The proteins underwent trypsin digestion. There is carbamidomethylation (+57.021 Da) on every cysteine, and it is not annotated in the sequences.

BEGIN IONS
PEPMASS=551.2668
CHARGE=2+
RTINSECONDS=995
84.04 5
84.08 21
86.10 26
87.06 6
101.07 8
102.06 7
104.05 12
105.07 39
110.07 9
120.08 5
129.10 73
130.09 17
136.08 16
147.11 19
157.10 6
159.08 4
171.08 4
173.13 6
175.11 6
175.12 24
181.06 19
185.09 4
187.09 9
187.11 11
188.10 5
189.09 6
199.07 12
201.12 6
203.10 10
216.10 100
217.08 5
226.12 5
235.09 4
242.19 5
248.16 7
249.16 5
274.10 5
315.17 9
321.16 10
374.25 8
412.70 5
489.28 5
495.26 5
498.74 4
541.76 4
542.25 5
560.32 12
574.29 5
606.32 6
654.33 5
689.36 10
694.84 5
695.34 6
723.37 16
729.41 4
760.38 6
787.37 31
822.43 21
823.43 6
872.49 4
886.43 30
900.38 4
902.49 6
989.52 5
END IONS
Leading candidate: SQVGTM[Oxidation]YATK [0.90]
PTMs: oxidation on M6
Cleavages seen: 4 of 9
Precursor neutral mass: 1100.519 Da
Order not shown by the fragments: S1-Q2, G4-A8
Assigned peaks:
84.04	Q-NH3 immonium
84.08	K-NH3 immonium
101.07	Q immonium
104.05	M immonium
129.10	y1-H2O+
130.09	y1-NH3+
136.08	Y immonium
147.11	y1+
188.10	a2+
199.07	b2-NH3+
216.10	b2+
248.16	y2+
315.17	b3+
498.74	y9-H2O++
723.37	y7-CH4SO+
787.37	y7+
822.43	y8-CH4SO+
886.43	y8+